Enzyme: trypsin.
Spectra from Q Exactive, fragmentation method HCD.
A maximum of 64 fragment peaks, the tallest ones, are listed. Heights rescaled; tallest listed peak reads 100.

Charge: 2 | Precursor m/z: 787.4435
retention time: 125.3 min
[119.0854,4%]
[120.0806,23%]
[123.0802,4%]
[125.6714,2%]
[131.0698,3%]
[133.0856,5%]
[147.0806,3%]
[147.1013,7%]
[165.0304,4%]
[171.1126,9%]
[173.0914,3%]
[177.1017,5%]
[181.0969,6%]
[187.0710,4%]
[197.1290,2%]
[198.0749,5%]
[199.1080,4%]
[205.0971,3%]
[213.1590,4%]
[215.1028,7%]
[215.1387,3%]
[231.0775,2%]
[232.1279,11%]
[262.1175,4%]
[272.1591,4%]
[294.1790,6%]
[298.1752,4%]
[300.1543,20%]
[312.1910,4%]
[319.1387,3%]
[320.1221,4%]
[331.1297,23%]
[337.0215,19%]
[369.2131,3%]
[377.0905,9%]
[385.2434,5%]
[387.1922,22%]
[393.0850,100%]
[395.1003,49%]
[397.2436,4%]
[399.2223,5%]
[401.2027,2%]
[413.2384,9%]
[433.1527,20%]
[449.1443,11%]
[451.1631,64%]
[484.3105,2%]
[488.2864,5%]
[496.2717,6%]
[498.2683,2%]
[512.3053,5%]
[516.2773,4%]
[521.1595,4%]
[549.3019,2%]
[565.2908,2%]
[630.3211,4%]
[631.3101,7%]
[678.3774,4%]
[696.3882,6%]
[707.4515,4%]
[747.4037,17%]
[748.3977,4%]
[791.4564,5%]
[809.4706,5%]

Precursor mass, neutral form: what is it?
1572.872 Da = 2 × (m/z − 1.00728).

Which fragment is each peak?
232.1279: y2+ +NV; 549.3019: y5+ +IGF; 747.4037: y7+ +PT; 171.1126: b2+ +LG; 300.1543: b3+ +E; 413.2384: b4+ +I; 512.3053: b5+ +V; 215.1028: y2-NH3+; 696.3882: b7-H2O+; 809.4706: b8-H2O+; 272.1591: a3+; 385.2434: a4+; 484.3105: a5+; 120.0806: Imm-F

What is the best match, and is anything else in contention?
#1 LGEIVTTIPTIGFNV (confidence 0.99)

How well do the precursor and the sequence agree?
That is an error of -2.5 ppm, since the calculated m/z is 787.4454.